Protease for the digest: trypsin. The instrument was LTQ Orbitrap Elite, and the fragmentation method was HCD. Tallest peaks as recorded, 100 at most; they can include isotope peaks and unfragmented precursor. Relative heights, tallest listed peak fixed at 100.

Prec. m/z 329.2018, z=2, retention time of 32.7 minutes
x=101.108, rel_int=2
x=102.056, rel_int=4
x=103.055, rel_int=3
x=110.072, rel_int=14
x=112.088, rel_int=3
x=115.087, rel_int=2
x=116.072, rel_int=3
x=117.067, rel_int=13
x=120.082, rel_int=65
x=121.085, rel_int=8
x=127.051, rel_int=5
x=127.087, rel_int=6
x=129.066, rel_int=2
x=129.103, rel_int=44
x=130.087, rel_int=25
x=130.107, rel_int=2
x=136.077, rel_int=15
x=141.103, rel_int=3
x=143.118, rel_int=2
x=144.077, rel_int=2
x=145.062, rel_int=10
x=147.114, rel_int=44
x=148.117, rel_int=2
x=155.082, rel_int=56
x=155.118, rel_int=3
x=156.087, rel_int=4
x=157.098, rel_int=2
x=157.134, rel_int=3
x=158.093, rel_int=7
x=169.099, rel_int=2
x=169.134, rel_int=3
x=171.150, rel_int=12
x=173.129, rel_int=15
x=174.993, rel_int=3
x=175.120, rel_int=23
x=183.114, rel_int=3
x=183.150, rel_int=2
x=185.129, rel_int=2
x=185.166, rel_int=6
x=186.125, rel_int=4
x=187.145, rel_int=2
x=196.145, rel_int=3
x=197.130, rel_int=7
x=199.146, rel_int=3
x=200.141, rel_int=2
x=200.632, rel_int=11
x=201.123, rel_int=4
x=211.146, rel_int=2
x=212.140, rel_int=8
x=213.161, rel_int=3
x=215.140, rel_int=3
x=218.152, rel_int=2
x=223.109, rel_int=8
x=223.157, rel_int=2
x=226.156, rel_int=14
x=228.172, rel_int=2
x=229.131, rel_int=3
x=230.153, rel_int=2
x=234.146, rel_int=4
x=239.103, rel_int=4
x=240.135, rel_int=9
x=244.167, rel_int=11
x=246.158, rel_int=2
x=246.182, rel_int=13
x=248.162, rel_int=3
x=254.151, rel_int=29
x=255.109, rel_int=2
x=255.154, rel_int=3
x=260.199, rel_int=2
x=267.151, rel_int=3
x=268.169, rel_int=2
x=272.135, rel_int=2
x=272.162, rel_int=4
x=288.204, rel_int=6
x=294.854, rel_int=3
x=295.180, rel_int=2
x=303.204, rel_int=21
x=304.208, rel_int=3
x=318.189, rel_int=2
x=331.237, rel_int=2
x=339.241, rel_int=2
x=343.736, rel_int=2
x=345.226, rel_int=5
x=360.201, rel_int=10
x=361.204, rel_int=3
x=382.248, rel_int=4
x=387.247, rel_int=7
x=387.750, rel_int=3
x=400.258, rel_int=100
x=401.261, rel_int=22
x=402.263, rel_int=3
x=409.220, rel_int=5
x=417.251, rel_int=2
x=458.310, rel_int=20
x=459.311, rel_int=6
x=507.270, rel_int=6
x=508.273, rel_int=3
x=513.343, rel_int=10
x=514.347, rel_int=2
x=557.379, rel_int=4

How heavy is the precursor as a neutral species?
From (m/z − 1.00728) × 2 we get 656.389 Da.

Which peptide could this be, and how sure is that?
GSIPGVK (90%)

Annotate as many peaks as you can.
101.108 is K immonium, 117.067 is a2, 127.051 is b2-H2O, 129.103 is y1-H2O, 130.087 is y1-NH3, 130.107 is y1-H2O M+1, 145.062 is b2, 147.114 is y1, 148.117 is y1 M+1, 200.632 is y4++, 228.172 is y2-H2O, 230.153 is a3, 240.135 is b3-H2O, 246.182 is y2, 254.151 is internal PGV, 255.154 is internal PGV M+1, 268.169 is internal IPG, 303.204 is y3, 304.208 is y3 M+1, 382.248 is y4-H2O, 400.258 is y4, 401.261 is y4 M+1, 402.263 is y4 M+2, 513.343 is y5, 514.347 is y5 M+1

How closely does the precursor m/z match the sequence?
Calculated m/z 329.2001 implies an error of +5.0 ppm.

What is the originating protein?
Large ribosomal subunit protein uL3 (RPL3, Q59LS1), residues 326 to 332.